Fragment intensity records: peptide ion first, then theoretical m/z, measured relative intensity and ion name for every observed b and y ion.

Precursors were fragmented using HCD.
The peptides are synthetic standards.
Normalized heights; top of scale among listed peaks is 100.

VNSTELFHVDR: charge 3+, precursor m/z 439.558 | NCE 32
175.1190[45] <y1>
214.1186[20] <b2>
263.6403[28] <y4^2+>
290.1459[19] <y2>
301.1506[1] <b3>
337.1745[19] <y5^2+>
389.2143[40] <y3>
393.7165[17] <y6^2+>
458.2378[14] <y7^2+>
508.7616[14] <y8^2+>
526.2732[89] <y4>
552.2776[16] <y9^2+>
609.2991[5] <y10^2+>
673.3416[100] <y5>
786.4257[53] <y6>
915.4683[34] <y7>
1016.5160[15] <y8>
1103.5480[2] <y9>

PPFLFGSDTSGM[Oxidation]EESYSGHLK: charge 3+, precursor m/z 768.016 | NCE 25
147.1128[15] <y1>
260.1969[15] <y2>
454.2773[15] <y4>
455.2653[15] <b4>
525.2485[15] <y9^2+>
541.3093[38] <y5>
598.7662[23] <y10^2+>
602.3337[23] <b5>
627.2770[69] <y11^2+>
670.7930[15] <y12^2+>
704.3726[54] <y6>
721.3168[23] <y13^2+>
791.4046[100] <y7>
861.4141[23] <b8>
920.4472[62] <y8>
924.3912[15] <y17^2+>
962.4618[23] <b9>
1021.9255[23] <b19^2+>
1049.4939[77] <b10>
1078.4675[23] <b20^2+>
1106.5153[54] <b11>
1253.5507[23] <b12>

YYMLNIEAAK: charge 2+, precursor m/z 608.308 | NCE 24
147.1128[2] <y1>
218.1499[2] <y2>
289.1870[4] <y3>
327.1339[49] <b2>
418.2296[6] <y4>
445.2442[5] <y8^2+>
458.1744[12] <b3>
526.7759[4] <y9^2+>
531.3137[4] <y5>
571.2585[2] <b4>
645.3566[23] <y6>
758.4407[37] <y7>
889.4811[100] <y8>
1052.5444[13] <y9>